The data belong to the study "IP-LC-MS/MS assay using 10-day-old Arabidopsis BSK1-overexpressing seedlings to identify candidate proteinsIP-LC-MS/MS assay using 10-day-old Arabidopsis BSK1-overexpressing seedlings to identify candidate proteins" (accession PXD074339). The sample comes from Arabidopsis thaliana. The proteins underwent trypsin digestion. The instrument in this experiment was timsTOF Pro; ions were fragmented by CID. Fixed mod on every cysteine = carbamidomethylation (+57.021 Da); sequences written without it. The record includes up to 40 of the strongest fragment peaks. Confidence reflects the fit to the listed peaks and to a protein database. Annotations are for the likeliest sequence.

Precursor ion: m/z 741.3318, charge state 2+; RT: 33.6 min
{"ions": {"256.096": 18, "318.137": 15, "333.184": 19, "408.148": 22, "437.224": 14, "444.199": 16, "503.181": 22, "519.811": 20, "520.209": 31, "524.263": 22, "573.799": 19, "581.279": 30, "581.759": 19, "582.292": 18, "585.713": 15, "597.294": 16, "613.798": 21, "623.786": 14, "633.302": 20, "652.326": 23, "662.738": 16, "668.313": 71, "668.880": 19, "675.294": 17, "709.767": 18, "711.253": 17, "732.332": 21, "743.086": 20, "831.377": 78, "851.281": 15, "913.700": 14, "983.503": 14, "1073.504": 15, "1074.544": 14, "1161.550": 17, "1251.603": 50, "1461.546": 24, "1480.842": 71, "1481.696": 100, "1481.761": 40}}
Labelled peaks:
  581.279 y5
  668.313 y6 +S
  831.377 y7 +Y
  1073.504 y9 +EL
  520.209 b5-H2O
  732.332 parent-H2O²⁺
Candidate peptides: {"YGTSELYSGSFDR": "very likely"}
Theoretical neutral mass: 1480.6470 Da
Bond coverage: 4 of 12
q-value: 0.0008
Observed mass: 1480.649 Da
Order not shown by the fragments: Y1-S4, E5-L6, G9-R13